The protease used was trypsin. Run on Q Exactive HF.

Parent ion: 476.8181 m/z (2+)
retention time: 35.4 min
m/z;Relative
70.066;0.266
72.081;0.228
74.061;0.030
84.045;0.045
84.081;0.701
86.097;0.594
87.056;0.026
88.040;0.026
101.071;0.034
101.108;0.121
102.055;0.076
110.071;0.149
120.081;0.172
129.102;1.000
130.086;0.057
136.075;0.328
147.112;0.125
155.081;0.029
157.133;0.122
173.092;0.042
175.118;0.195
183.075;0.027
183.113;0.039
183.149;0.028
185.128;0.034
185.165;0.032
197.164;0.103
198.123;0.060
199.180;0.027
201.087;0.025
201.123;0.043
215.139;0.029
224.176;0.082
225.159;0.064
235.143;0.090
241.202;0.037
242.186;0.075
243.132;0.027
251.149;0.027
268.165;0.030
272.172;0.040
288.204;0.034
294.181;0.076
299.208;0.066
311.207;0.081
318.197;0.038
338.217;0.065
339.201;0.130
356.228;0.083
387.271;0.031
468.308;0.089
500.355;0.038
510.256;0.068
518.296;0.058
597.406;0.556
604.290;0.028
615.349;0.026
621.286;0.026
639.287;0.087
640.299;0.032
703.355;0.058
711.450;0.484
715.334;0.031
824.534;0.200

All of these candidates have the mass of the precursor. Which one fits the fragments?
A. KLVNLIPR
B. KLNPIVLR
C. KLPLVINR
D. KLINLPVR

KLNPIVLR (B). b and y ions with a match: 6 for A, 10 for B, 5 for C and 5 for D.

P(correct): 99%
Assignments: y1 = 175.118, y2 = 288.204, y3 = 387.271, y4 = 500.355, y5 = 597.406, y5^2 = 299.208, y6 = 711.450, y7 = 824.534, b2 = 242.186, b3 = 356.228, b2-18 = 224.176, b2-17 = 225.159, b3-18 = 338.217, b3-17 = 339.201, a1 = 101.108, prec-17^2 = 468.308, immonium P = 70.066, immonium V = 72.081, immonium K-17 = 84.081, immonium L/I = 86.097, immonium N = 87.056